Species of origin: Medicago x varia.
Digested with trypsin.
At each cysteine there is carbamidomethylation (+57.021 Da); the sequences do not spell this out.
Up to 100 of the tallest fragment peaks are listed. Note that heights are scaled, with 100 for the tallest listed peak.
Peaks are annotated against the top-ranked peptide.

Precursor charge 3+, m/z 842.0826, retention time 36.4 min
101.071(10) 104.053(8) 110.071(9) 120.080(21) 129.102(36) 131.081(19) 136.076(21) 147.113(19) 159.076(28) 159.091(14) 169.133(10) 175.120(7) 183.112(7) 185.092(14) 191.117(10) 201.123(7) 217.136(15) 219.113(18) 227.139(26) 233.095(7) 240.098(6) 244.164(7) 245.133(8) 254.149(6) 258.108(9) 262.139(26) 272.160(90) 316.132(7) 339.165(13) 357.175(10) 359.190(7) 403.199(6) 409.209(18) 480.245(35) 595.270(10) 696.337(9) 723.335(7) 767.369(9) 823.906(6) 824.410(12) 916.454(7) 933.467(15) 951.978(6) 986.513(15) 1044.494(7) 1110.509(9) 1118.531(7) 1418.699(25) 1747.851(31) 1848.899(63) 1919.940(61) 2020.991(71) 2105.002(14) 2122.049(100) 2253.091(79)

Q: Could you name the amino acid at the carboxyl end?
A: Lysine, symbol K.

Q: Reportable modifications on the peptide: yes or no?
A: The answer is no.

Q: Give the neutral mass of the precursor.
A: Computed: 2523.226 Da. Method: (m/z − 1.00728) × 3.

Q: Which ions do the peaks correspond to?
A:
147.113 y1
262.139 y2
409.209 y3
480.245 y4
595.270 y5
1418.699 y12
767.369 y13^2
823.906 y14^2
1747.851 y15
1848.899 y16
1919.940 y17
2020.991 y18
2122.049 y19
2253.091 y20
159.076 b2
272.160 b3
403.199 b4
129.102 y1-18
2105.002 y19-17
1118.531 y20-17^2
254.149 b3-18
131.081 a2
244.164 a3
191.117 internal-AF-28
217.136 internal-IM-28
219.113 internal-AF
233.095 internal-MT
245.133 internal-IM
101.071 immonium Q
104.053 immonium M
120.080 immonium F
824.410 y14^2 isotope

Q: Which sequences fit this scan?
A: SAIMTTATTLDNTNQPIRDAFDK 99%

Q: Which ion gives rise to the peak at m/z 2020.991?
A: The peak at m/z 2020.991 belongs to y18, i.e. the last 18 residues (TATTLDNTNQPIRDAFDK), charge 1+.